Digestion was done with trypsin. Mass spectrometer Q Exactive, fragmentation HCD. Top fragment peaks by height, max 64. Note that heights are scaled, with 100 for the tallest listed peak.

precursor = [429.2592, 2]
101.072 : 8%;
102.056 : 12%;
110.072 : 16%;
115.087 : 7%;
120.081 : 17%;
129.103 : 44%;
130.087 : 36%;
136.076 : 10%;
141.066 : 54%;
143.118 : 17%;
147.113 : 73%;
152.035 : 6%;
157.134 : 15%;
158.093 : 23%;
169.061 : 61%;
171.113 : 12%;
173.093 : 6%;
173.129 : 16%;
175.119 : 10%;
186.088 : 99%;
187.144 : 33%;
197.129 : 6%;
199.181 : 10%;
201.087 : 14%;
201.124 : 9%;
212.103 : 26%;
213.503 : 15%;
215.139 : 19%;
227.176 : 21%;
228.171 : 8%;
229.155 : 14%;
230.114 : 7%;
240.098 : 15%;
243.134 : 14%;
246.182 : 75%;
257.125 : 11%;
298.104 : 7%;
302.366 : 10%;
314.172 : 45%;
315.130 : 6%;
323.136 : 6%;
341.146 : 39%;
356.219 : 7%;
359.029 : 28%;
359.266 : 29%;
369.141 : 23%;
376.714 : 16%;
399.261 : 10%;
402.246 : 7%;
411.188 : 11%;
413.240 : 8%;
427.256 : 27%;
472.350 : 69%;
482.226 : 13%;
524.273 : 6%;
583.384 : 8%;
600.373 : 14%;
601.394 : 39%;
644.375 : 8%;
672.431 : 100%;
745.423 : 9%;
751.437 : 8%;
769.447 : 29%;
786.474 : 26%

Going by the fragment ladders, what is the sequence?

The precursor m/z of 429.2592 at charge 2+ translates to a neutral mass of 856.504 Da.

Series: y; read from: C-terminus; start: water plus a proton (19.018):
y1 147.113: +128.095 = K
y2 246.182: +99.069 = V
y3 359.266: +113.084 = L/I
y4 472.350: +113.084 = L/I
y5 601.394: +129.044 = E
y6 672.431: +71.037 = A
y7 786.474: +114.043 = N
Last y ion to whole peptide (MH+): 71.04 = A

Take a proton (1.007) as the start and read the b series from the N-terminus:
b2 186.088: +185.081 = possibly A + N, or G + Q
b3 257.125: +71.037 = A

Peptide match ANAELIVK; calc. mass 856.502 Da. The masses do not tell L from I, so that choice is not read from the ladders.

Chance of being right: 99%
Fragment assignments:
ion	m/z
imm(E)	102.06
y1-H2O+	129.10
y1-NH3+	130.09
y1+	147.11
a2+	158.09
b2-NH3+	169.06
int. AE-CO	173.09
b2+	186.09
int. LI-CO	199.18
int. AE	201.09
int. EL-CO	215.14
int. LI	227.18
y2-H2O+	228.17
y2-NH3+	229.16
b3-NH3+	240.10
int. EL	243.13
y2+	246.18
b3+	257.13
int. AEL	314.17
int. NAE	315.13
int. ELI	356.22
y3+	359.27
b4-NH3+	369.14
int. AELI	427.26
y4+	472.35
b5-NH3+	482.23
y5-H2O+	583.38
y5+	601.39
y6+	672.43
y7-NH3+	769.45
y7+	786.47